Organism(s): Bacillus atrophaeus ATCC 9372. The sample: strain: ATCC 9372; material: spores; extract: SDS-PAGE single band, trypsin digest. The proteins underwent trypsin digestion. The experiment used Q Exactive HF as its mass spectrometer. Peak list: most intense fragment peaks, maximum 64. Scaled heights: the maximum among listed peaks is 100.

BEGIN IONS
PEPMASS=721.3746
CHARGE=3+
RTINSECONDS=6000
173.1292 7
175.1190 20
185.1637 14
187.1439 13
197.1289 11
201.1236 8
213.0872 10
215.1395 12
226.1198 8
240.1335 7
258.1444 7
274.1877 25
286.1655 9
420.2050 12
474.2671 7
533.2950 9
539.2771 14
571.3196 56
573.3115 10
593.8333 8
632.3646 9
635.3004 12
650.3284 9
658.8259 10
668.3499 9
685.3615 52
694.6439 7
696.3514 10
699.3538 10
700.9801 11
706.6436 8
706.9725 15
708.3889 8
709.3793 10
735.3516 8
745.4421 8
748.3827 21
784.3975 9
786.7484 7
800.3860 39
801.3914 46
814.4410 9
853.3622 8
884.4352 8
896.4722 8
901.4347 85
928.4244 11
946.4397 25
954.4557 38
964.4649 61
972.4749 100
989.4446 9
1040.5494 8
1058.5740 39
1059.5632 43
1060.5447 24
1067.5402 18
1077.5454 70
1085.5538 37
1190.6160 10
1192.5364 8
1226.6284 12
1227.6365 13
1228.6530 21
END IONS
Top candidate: ETVKDLDYIIATDNPAEVR (prob. 99%)
Mods: none
Calculated monoisotopic mass: 2161.0903 Da
Matched intensity: 56%
Protein's organism: Bacillus atrophaeus
Precursor neutral mass: 2161.102 Da
Fragment ions: int(TV-CO) = 173.13; y1+ = 175.12; int(TV) = 201.12; b2-H2O+ = 213.09; y2+ = 274.19; y5++ = 286.17; y4+ = 474.27; b9++ = 539.28; y5+ = 571.32; y6+ = 685.36; y7+ = 800.39; b7+ = 801.39; y8+ = 901.43; y9-H2O+ = 954.46; b8+ = 964.46; y9+ = 972.47; y10-H2O+ = 1067.54; b9+ = 1077.55; y10+ = 1085.55